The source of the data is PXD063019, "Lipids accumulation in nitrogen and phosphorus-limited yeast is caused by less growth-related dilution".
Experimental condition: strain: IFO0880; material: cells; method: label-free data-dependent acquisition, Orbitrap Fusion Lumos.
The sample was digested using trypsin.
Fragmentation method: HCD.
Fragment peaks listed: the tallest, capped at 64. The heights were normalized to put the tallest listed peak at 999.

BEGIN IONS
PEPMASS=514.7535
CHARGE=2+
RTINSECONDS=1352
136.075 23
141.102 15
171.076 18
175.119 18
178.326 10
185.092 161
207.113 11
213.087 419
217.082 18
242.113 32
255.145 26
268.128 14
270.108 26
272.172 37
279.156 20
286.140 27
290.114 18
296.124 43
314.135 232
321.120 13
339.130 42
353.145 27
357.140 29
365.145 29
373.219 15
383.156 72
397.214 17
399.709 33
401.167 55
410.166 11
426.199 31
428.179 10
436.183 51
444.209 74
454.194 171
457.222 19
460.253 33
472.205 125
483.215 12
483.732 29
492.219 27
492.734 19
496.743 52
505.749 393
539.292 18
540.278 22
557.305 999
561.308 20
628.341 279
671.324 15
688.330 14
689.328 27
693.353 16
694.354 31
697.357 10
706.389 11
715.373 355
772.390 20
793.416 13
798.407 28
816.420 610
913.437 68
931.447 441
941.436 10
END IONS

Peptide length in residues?
Its length is 10 residues.

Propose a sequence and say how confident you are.
PDTSAPSTPR - near certain

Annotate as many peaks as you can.
175.119 is y1+, 185.092 is a2+, 213.087 is b2+, 217.082 is internal DT, 255.145 is y2-NH3+, 272.172 is y2+, 279.156 is y5++, 286.140 is a3+, 296.124 is b3-H2O+, 314.135 is b3+, 373.219 is y3+, 383.156 is b4-H2O+, 399.709 is y8-H2O++, 401.167 is b4+, 444.209 is a5+, 454.194 is b5-H2O+, 457.222 is y9-H2O++, 460.253 is y4+, 472.205 is b5+, 505.749 is precursor-H2O++, 539.292 is y5-H2O+, 540.278 is y5-NH3+, 557.305 is y5+, 628.341 is y6+, 697.357 is y7-H2O+, 715.373 is y7+, 798.407 is y8-H2O+, 816.420 is y8+, 913.437 is y9-H2O+, 931.447 is y9+